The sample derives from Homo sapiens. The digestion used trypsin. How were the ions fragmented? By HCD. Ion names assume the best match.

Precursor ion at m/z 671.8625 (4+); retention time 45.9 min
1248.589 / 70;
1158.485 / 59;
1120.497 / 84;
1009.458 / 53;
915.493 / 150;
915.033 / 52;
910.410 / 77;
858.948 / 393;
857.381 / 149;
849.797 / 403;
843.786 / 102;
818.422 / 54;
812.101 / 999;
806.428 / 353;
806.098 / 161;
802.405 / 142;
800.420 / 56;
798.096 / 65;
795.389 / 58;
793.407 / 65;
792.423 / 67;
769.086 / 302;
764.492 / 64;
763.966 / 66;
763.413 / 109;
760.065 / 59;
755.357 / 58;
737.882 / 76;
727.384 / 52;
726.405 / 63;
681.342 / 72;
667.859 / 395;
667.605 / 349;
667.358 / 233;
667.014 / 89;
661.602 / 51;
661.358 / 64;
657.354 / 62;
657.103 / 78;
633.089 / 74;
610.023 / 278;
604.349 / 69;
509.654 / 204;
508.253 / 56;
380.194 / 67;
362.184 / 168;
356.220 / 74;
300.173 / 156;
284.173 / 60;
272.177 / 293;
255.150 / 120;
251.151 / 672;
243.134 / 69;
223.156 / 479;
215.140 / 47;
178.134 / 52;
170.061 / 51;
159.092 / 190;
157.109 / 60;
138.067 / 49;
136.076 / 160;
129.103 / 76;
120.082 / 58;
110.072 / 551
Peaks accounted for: 110.072: immonium H, 136.076: immonium Y, 157.109: y1-H2O, 159.092: immonium W, 215.140: int(LE-CO), 223.156: a2, 243.134: int(LE), 251.151: b2, 362.184: b3-H2O, 380.194: b3, 508.253: b5, 509.654: y12+++, 610.023: y14+++, 667.358: p-H2O++++, 667.605: p-NH3++++, 667.859: p-NH3++++ M+1, 726.405: y17+++, 769.086: y19+++, 812.101: y20+++, 849.797: y21+++, 857.381: b8, 1158.485: b10
Peptide candidates:
* HLEGAYADWDVVMSRLRILRQR, 90%
Mods: none
Calculated monoisotopic mass: 2683.4129 Da
Precursor mass error: +3.0 ppm
Explained intensity: 60%
Cleavages seen: 6 of 21
Protein match: Gamma-butyrobetaine dioxygenase (BBOX1, O75936)
Protein positions: 361-382
Taxon: Homo sapiens
Order taken from the database: G4-A5, Y6-D8, W9-D10, V11-R22